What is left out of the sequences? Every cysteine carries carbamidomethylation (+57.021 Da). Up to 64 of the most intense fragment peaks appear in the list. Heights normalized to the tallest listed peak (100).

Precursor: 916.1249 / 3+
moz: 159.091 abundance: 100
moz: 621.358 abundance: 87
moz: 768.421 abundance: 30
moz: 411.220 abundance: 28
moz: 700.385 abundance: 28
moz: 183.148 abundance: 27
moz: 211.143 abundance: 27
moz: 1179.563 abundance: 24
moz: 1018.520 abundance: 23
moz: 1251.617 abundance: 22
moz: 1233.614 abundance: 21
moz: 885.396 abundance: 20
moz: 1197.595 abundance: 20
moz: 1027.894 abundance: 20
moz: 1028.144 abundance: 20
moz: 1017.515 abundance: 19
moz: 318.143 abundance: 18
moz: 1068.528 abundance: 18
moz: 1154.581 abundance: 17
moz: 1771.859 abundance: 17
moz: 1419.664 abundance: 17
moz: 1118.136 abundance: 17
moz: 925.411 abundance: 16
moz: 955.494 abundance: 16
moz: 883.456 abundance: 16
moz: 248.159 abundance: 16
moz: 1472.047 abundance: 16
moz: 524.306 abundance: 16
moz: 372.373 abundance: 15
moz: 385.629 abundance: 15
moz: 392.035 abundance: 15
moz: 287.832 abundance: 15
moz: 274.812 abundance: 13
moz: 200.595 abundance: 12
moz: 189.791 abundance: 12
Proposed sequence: KVLETEPGYFSWIQNADFPLYTK
Probability correct: 0.90
Modified residues: none
Molecular formula: C131H188N28O37
Calculated mass: 2745.3690 Da
Precursor error: -5.9 ppm
Explained intensity: 63%
Bonds covered: 10 of 22
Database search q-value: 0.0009
Source protein: Exonuclease, RNase T and DNA polymerase III (Fjoh_4987, A5F9Y6)
Location: 220-242
Species: Flavobacterium johnsoniae
Order taken from the database: K1-E6, P7-Y9, F10-S11, W12-Q14, N15-A16, T22-K23
Peak identities:
* 159.091 = imm W
* 211.143 = b2-NH3
* 248.159 = y2
* 318.143 = int PGY
* 411.220 = y3
* 524.306 = y4
* 621.358 = y5
* 700.385 = b6
* 768.421 = y6
* 883.456 = y7
* 1017.515 = b9
* 1018.520 = b9 isotope
* 1068.528 = y9
* 1179.563 = y10-NH3
* 1233.614 = b11-H2O
* 1251.617 = b11
* 1419.664 = b12-H2O

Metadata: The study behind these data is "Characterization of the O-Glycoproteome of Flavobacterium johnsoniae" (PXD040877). The sample originates from Flavobacterium johnsoniae UW101. Conditions of this sample: strain: UW101; material: soluble fraction; extract: SDS-PAGE gel bands, trypsin digest. Enzyme used for proteolysis: trypsin. Instrument | Orbitrap Fusion Lumos.